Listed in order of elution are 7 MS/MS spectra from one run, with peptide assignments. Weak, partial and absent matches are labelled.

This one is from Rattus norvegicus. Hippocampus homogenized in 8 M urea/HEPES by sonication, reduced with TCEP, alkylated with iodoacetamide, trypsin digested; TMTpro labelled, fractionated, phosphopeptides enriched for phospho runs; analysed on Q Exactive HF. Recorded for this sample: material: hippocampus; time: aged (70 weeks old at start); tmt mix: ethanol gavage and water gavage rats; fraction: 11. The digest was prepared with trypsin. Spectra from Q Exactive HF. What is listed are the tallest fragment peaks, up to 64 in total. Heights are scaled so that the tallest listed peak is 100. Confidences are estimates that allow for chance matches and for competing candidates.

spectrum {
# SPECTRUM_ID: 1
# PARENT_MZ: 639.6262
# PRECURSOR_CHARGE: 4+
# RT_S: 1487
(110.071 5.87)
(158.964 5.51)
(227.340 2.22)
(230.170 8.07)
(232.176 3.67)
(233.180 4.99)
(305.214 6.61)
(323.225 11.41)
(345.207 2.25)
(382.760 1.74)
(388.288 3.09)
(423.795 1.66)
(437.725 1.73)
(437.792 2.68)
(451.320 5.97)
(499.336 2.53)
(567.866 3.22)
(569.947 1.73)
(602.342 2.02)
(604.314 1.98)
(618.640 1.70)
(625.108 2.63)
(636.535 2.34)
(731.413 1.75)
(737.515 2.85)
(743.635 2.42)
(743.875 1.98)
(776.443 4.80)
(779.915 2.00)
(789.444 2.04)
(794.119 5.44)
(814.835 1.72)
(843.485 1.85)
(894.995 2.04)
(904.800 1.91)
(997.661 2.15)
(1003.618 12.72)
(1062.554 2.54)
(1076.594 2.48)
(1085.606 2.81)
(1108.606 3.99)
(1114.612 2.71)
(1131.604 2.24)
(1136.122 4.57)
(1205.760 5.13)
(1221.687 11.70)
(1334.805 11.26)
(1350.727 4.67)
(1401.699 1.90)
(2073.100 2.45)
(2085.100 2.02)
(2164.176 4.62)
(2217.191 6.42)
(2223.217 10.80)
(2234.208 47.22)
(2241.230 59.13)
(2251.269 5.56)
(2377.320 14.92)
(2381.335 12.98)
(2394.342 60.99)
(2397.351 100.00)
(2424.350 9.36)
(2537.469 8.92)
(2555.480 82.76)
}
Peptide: (+304.21)-K(+304.21)HEW(+31.99)EAHNK(+304.21)K(+304.21) (prob. 40%); alternatively anything else (prob. 60%)
Fragment matches: 2555.480 = precursor; 1003.618 = b3; 1221.687 = b4; 1334.805 = y6; 305.214 = intact tag; 451.320 = y1; 110.071 = imm. H; 1205.760 = y5; 1350.727 = b5; 567.866 = y4++; 737.515 = b1; 437.792 = b2++; 499.336 = y3++; 997.661 = y3; 602.342 = b4-H2O++; 779.915 = b7++

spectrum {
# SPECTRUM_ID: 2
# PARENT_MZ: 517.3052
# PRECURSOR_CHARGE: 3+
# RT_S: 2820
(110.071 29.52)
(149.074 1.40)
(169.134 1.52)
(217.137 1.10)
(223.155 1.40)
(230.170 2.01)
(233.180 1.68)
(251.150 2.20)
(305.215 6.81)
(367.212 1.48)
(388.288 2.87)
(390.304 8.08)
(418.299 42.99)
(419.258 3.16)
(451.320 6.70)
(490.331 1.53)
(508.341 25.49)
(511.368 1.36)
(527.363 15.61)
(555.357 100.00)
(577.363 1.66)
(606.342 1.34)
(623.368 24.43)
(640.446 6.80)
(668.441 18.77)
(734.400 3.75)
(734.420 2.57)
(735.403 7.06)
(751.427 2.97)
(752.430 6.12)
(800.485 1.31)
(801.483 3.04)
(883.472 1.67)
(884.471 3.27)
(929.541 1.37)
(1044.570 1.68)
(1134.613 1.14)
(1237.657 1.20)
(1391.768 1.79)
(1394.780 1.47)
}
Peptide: (+304.21)-IHLMQN(+0.98)GK(+304.21) (prob. 99%)
Calculated monoisotopic mass: 1548.8943 Da | Error: -0.4 ppm | Matched intensity: 85% | Cleavages seen: 7 of 7
Fragment matches: 555.357 = b2; 418.299 = b1; 110.071 = imm. H; 508.341 = y2; 623.368 = y3; 668.441 = b3; 527.363 = a2; 390.304 = a1; 305.215 = intact tag; 640.446 = a3; 451.320 = y1; 734.400 = y4-NH3; 751.427 = y4; 251.150 = internal HL; 490.331 = y2-H2O; 223.155 = internal HL-CO; 606.342 = y3-NH3

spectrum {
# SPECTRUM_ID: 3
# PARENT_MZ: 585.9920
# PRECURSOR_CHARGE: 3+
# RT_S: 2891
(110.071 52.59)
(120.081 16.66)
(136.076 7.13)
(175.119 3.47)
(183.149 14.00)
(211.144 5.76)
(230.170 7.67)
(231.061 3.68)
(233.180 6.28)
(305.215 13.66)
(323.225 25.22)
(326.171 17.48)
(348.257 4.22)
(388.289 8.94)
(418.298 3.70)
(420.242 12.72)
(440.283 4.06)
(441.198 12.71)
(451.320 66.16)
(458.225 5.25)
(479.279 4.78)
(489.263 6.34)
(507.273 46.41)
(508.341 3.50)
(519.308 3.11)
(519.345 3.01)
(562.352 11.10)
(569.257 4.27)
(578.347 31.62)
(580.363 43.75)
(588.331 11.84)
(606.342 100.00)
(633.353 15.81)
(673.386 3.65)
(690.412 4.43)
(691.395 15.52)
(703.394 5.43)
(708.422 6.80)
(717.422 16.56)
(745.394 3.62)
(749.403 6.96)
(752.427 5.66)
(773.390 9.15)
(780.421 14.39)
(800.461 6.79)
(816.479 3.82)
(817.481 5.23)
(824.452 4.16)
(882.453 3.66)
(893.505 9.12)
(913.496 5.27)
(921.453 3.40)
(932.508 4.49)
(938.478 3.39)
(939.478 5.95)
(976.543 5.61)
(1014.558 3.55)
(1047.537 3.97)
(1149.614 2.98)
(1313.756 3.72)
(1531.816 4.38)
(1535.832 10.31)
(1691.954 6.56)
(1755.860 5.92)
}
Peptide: (+304.21)-DSVPLDDQEK(+304.21) via the M+2 peak (prob. 99%)
Calculated monoisotopic mass: 1752.9391 Da | Matched intensity: 60% | Cleavages seen: 8 of 9
Fragment matches: 606.342 = b3; 451.320 = y1; 507.273 = b2; 580.363 = y2; 578.347 = a3; 326.171 = internal PLD; 691.395 = y3-NH3; 183.149 = internal PL-CO; 305.215 = intact tag; 420.242 = b1; 441.198 = internal PLDD; 588.331 = b3-H2O; 562.352 = y2-H2O; 708.422 = y3; 489.263 = b2-H2O; 939.478 = y5 isotope; 211.144 = internal PL; 703.394 = b4; 913.496 = b6-H2O; 817.481 = b5 isotope; 479.279 = a2; 690.412 = y3-H2O; 569.257 = internal PLDDQ; 816.479 = b5; 231.061 = internal DD; 921.453 = y5-NH3; 938.478 = y5

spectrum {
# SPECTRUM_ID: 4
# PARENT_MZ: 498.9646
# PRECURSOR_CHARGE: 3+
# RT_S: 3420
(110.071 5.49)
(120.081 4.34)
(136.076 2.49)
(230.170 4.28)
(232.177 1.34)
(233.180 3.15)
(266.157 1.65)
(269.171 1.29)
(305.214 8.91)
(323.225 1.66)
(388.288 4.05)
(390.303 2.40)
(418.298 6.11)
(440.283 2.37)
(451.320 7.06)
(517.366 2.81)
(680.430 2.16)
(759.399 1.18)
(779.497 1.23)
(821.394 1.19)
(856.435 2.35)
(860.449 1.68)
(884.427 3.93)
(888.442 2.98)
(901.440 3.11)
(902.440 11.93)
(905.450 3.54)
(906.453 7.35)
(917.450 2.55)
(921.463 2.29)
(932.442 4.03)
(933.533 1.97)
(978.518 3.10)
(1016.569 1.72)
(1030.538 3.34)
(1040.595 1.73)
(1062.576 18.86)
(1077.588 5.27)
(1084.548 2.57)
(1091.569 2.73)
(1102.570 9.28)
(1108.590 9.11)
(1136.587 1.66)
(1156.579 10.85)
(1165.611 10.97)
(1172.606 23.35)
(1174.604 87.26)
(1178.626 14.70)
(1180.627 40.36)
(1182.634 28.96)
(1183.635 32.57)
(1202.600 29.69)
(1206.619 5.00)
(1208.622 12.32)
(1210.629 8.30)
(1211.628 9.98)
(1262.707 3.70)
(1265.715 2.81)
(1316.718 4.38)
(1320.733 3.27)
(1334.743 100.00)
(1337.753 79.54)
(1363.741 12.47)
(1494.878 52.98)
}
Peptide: (+304.21)-IVYVNEK(+304.21) plus a sodium ion in place of a proton (+21.982 Da), site not determined (prob. 40%); alternatively anything else (prob. 60%)
Fragment matches: 1494.878 = precursor; 305.214 = intact tag; 451.320 = y1; 418.298 = b1; 1077.588 = y6; 978.518 = y5; 517.366 = b2; 136.076 = imm. Y; 390.303 = a1; 680.430 = b3; 779.497 = b4

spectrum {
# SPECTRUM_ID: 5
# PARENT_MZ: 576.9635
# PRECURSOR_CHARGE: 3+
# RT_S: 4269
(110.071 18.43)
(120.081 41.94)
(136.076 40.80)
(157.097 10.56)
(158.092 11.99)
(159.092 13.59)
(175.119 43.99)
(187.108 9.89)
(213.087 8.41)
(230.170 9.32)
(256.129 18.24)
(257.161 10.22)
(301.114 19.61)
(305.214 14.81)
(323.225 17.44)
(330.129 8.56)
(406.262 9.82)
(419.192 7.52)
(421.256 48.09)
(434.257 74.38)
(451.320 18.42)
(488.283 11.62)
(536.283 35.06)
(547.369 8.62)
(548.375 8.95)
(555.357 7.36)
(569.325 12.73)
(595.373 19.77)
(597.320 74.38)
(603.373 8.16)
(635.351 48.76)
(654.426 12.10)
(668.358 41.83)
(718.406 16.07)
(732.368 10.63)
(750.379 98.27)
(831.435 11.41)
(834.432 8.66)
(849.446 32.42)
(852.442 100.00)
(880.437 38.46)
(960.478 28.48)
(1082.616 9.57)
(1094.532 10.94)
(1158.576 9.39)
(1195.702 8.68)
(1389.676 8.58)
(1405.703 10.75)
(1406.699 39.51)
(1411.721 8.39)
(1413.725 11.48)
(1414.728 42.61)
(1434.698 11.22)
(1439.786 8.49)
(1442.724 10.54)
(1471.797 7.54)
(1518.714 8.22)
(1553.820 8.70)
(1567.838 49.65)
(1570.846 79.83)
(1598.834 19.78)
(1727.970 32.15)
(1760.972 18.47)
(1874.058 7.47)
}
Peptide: (+304.21)-EYAT(-18.01)EVDVDFVR (prob. 45%); alternatively (+304.21)-EYATE(-18.01)VDVDFVR (prob. 45%)
Fragment matches under the best match: 852.442 = a5; 750.379 = y6; 434.257 = b1; 597.320 = b2; 635.351 = y5; 421.256 = y3; 175.119 = y1; 120.081 = imm. F; 668.358 = b3; 136.076 = imm. Y; 880.437 = b5; 536.283 = y4; 849.446 = y7; 960.478 = y8-H2O; 305.214 = intact tag; 569.325 = a2; 158.092 = y1-NH3; 831.435 = y7-H2O; 1094.532 = b7; 732.368 = y6-H2O; 257.161 = y2-NH3; 406.262 = a1; 330.129 = internal DVD; 213.087 = internal T(-18.01)E

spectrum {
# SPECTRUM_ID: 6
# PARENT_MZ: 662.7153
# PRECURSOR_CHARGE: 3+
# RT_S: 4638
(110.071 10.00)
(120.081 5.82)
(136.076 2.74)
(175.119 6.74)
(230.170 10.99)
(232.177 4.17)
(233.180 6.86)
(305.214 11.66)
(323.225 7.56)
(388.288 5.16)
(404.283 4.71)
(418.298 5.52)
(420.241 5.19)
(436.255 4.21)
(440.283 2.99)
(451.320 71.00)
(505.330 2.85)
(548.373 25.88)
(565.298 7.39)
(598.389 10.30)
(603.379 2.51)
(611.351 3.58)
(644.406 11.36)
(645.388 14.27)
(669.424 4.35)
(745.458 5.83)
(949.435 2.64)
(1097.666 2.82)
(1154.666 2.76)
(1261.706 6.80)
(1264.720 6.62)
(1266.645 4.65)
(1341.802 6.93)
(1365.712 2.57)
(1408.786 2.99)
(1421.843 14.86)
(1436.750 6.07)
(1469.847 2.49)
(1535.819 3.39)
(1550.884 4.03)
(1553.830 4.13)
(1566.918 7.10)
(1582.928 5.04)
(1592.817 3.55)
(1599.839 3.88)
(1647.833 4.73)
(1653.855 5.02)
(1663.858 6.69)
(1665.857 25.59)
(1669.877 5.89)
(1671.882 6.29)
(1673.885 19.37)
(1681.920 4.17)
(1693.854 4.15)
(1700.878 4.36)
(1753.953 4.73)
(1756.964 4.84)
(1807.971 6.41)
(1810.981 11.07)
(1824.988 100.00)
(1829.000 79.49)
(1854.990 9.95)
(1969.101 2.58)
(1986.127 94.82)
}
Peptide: no confident match

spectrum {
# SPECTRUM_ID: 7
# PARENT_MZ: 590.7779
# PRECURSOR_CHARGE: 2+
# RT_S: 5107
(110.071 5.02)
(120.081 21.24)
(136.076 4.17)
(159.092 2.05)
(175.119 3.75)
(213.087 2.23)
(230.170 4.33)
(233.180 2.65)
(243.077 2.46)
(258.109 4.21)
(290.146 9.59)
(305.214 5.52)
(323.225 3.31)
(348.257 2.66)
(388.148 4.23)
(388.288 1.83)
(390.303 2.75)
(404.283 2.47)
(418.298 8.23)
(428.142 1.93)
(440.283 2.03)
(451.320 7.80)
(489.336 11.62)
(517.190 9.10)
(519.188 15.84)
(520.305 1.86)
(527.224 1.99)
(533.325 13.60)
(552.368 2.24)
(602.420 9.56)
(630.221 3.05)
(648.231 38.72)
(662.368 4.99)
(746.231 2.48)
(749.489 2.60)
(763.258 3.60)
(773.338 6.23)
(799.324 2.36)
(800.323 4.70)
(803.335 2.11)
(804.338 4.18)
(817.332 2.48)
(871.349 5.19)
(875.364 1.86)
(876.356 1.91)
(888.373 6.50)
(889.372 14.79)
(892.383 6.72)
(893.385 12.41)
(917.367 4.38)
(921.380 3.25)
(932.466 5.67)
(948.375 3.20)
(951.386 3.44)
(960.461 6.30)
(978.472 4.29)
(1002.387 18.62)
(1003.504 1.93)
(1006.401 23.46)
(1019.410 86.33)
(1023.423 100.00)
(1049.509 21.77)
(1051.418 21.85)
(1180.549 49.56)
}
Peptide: (+304.21)-IDEFEAM, carrying a sodium ion in place of a proton (+21.982 Da) at an undetermined site (prob. 90%)
Fragment matches: 1180.549 = precursor; 648.231 = y5; 120.081 = imm. F; 519.188 = y4; 533.325 = b2; 418.298 = b1; 960.461 = b5; 932.466 = a5; 305.214 = intact tag; 662.368 = b3; 763.258 = y6; 630.221 = y5-H2O; 390.303 = a1